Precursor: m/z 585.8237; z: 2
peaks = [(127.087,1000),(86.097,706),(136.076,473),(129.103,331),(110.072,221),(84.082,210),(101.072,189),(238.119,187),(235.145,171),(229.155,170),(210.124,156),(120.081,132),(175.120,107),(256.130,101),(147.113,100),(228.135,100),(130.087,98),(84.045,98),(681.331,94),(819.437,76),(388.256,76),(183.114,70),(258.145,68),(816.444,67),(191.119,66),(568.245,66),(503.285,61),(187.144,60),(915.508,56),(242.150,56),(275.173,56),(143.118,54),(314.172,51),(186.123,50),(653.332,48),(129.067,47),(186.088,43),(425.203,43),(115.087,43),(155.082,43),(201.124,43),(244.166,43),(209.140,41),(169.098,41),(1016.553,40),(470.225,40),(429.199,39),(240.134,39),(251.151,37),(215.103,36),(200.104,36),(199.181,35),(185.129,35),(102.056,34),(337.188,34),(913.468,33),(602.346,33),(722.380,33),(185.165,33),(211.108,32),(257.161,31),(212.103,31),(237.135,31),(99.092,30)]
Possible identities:
- [Carbamidomethyl]-PTVDVVDLQK	very likely, 90%
PTMs: carbamidomethylation on the N-terminus
Calculated mass: 1169.6292 Da
Mass error: +3.1 ppm
Intensity explained: 60%
Cleavages seen: 9 of 9
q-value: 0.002
Protein: Large ribosomal subunit protein uL4 (rplD, A0A0K2G9L7)
Protein positions: 2-11
Residues whose order the peaks leave open: none
Interpreted peaks:
mz,ion
84.045,immonium Q-NH3
84.082,immonium K-NH3
86.097,immonium L/I
101.072,immonium Q
127.087,a1+
129.103,y1-H2O+
130.087,y1-NH3+
147.113,y1+
155.082,b1+
183.114,int TV-H2O
201.124,int TV
215.103,int VD
228.135,a2+
238.119,b2-H2O+
242.150,int LQ
256.130,b2+
257.161,y2-H2O+
258.145,y2-NH3+
275.173,y2+
314.172,int VDV
337.188,b3-H2O+
388.256,y3+
429.199,int DVVD
470.225,b4+
503.285,y4+
602.346,y5+
816.444,y7+
915.508,y8+
1016.553,y9+

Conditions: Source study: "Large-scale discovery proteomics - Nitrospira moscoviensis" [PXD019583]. Organism(s): Nitrospira moscoviensis. Experimental condition: strain: M-1; genome: NZ_CP011801.1; material: cells; medium: NOB mineral salts medium with nitrite; setting: membrane bioreactor, steady state; extract: membrane protein fraction (DDM solubilised). Digestion: trypsin. The spectra were recorded on Q Exactive.